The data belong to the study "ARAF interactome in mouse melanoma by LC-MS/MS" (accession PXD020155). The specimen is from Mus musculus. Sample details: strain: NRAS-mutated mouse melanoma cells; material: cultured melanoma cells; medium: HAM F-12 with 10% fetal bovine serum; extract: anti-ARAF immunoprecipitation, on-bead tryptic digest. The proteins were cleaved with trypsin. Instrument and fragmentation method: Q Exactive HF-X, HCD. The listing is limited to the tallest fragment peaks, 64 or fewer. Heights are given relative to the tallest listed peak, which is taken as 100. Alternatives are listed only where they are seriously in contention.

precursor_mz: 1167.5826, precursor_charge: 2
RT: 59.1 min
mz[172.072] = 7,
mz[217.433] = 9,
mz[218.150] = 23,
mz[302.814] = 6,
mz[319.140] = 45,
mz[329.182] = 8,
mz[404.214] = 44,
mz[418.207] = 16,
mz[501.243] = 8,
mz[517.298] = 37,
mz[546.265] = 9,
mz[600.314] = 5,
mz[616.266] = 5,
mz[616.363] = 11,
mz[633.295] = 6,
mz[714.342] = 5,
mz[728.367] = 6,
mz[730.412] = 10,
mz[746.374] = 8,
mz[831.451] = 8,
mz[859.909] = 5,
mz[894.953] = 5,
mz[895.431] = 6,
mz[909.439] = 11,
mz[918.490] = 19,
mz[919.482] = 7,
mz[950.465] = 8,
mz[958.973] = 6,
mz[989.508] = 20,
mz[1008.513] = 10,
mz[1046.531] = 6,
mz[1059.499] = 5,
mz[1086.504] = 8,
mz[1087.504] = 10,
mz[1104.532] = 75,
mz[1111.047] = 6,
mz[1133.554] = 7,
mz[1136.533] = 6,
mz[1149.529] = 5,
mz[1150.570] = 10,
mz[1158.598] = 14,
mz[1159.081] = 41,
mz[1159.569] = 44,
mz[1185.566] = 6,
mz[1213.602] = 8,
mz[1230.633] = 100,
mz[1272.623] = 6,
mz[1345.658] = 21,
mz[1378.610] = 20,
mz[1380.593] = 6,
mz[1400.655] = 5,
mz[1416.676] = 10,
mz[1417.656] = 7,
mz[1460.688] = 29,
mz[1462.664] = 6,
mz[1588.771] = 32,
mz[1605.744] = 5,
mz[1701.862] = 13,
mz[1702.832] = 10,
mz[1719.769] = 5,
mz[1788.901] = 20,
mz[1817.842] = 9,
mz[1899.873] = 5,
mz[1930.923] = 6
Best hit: NGFVQSLKDDPSQSTNVLGEAK
Probability: 75%
Other candidates: none of these - 25%
Observed mass: 2333.151 Da
Fragment assignments:
mz[172.072] = 7 <b2>,
mz[217.433] = 9 <?>,
mz[218.150] = 23 <y2>,
mz[302.814] = 6 <?>,
mz[319.140] = 45 <b3>,
mz[329.182] = 8 <y3-H2O>,
mz[404.214] = 44 <y4>,
mz[418.207] = 16 <b4>,
mz[501.243] = 8 <?>,
mz[517.298] = 37 <y5>,
mz[546.265] = 9 <b5>,
mz[600.314] = 5 <?>,
mz[616.266] = 5 <b6-NH3>,
mz[616.363] = 11 <y6>,
mz[633.295] = 6 <b6>,
mz[714.342] = 5 <?>,
mz[728.367] = 6 <b7-H2O>,
mz[730.412] = 10 <y7>,
mz[746.374] = 8 <b7>,
mz[831.451] = 8 <y8>,
mz[859.909] = 5 <b16²⁺>,
mz[894.953] = 5 <y17²⁺>,
mz[895.431] = 6 <?>,
mz[909.439] = 11 <b17²⁺>,
mz[918.490] = 19 <y9>,
mz[919.482] = 7 <?>,
mz[950.465] = 8 <y18-NH3²⁺>,
mz[958.973] = 6 <y18²⁺>,
mz[989.508] = 20 <b9>,
mz[1008.513] = 10 <y19²⁺>,
mz[1046.531] = 6 <y10>,
mz[1059.499] = 5 <?>,
mz[1086.504] = 8 <b10-H2O>,
mz[1087.504] = 10 <b10-NH3>,
mz[1104.532] = 75 <b10>,
mz[1111.047] = 6 <?>,
mz[1133.554] = 7 <?>,
mz[1136.533] = 6 <?>,
mz[1149.529] = 5 <?>,
mz[1150.570] = 10 <?>,
mz[1158.598] = 14 <?>,
mz[1159.081] = 41 <precursor-NH3²⁺>,
mz[1159.569] = 44 <?>,
mz[1185.566] = 6 <?>,
mz[1213.602] = 8 <y12-NH3>,
mz[1230.633] = 100 <y12>,
mz[1272.623] = 6 <?>,
mz[1345.658] = 21 <y13>,
mz[1378.610] = 20 <?>,
mz[1380.593] = 6 <?>,
mz[1400.655] = 5 <?>,
mz[1416.676] = 10 <b13>,
mz[1417.656] = 7 <?>,
mz[1460.688] = 29 <y14>,
mz[1462.664] = 6 <?>,
mz[1588.771] = 32 <y15>,
mz[1605.744] = 5 <?>,
mz[1701.862] = 13 <y16>,
mz[1702.832] = 10 <?>,
mz[1719.769] = 5 <?>,
mz[1788.901] = 20 <y17>,
mz[1817.842] = 9 <b17>,
mz[1899.873] = 5 <?>,
mz[1930.923] = 6 <b18>